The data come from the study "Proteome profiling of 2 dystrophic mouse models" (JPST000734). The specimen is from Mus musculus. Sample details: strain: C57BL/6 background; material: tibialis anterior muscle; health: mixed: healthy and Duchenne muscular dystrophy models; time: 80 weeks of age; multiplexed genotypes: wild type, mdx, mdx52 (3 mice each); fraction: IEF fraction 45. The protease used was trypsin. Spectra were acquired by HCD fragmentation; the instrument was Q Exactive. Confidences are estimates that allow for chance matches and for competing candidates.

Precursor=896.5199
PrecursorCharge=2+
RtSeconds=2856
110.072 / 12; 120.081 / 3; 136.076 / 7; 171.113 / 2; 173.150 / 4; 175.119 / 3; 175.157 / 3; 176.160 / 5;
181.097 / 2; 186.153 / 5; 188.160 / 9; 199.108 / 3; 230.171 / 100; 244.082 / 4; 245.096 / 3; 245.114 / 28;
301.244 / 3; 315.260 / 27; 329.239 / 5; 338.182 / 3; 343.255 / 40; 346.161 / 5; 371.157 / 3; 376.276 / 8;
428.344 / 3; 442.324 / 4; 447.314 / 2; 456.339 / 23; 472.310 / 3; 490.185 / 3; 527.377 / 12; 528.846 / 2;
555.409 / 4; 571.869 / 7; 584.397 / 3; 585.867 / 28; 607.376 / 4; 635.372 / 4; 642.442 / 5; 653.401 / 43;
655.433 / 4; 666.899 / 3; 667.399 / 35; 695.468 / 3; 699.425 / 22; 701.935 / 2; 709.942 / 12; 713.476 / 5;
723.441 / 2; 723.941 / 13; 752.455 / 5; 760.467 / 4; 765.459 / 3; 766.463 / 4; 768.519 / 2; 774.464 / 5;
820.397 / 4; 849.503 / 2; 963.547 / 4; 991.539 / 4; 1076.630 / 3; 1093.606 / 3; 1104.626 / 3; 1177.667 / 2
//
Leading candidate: (tmt)-ILAGDK(tmt)NYITPE
Chance of being right: 0.99
Modifications: a TMT 6/10/11-plex tag on the N-terminus and a TMT 6/10/11-plex tag on K6
Molecular formula: C76[13C]8H136N16[15N]2O24
Calculated mass: 1791.0184 Da
Mass error: +3.8 ppm
Share of listed intensity explained: 64%
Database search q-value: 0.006
Protein match: Alpha-actinin-3 (Actn3, O88990)
Species: Mus musculus
Neutral mass: 1791.025 Da
Residues whose order the peaks leave open: P11-E12
Peaks accounted for: 136.076 = imm(Y), 171.113 = int. TP-CO, 181.097 = int. TP-H2O, 199.108 = int. TP, 230.171 = cleaved tag, 245.114 = y2, 315.260 = a1, 343.255 = b1, 346.161 = y3, 428.344 = a2, 456.339 = b2, 472.310 = int. K(tmt)N, 527.377 = b3, 528.846 = b6²⁺, 584.397 = b4, 585.867 = b7²⁺, 635.372 = int. K(tmt)NY, 667.399 = b8²⁺, 699.425 = b5, 723.941 = b9²⁺, 765.459 = b10-H2O²⁺, 774.464 = b10²⁺, 1093.606 = y7